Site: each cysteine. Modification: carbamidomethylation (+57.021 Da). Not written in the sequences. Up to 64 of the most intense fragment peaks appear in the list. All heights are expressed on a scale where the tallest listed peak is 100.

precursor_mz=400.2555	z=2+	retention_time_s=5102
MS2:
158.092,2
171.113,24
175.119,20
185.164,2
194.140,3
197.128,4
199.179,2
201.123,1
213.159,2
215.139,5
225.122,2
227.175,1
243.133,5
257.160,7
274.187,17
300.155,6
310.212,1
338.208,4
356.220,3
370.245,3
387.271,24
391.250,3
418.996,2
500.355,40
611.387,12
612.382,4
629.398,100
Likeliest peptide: GIELIVR
Est. probability: 99%
Chemical formula: C36H66N10O10
Intensity explained: 95%
Backbone bonds with an ion: 5 of 6
Source protein: Hydrogenase large subunit (mbhL1, O66895)
Protein's organism: Aquifex aeolicus
Measured neutral mass: 798.496 Da
Annotation: y5 629.40, y4 500.36, b2 171.11, y3 387.27, y1 175.12, y2 274.19, y5-18 611.39, y2-17 257.16, b3 300.16, int. IE 243.13, int. IE-28 215.14, int. IEL-18 338.21, int. IEL 356.22, parent-18^2+ 391.25, y3-17 370.25, y1-17 158.09, int. IV 213.16, int. LI-28 199.18, int. IE-18 225.12, int. IV-28 185.16, int. LI 227.18

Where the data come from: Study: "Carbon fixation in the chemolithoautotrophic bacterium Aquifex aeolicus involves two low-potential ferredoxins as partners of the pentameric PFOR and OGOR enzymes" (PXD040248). The analysed material came from Aquifex aeolicus. Sample details: strain: VF5; material: cells; medium: SME mineral medium with thiosulfate under H2/CO2; time: late exponential phase; extract: total protein extract (5% SDS), S-Trap digestion. Protease for the digest: trypsin. Acquisition details: instrument Q Exactive, fragmentation HCD.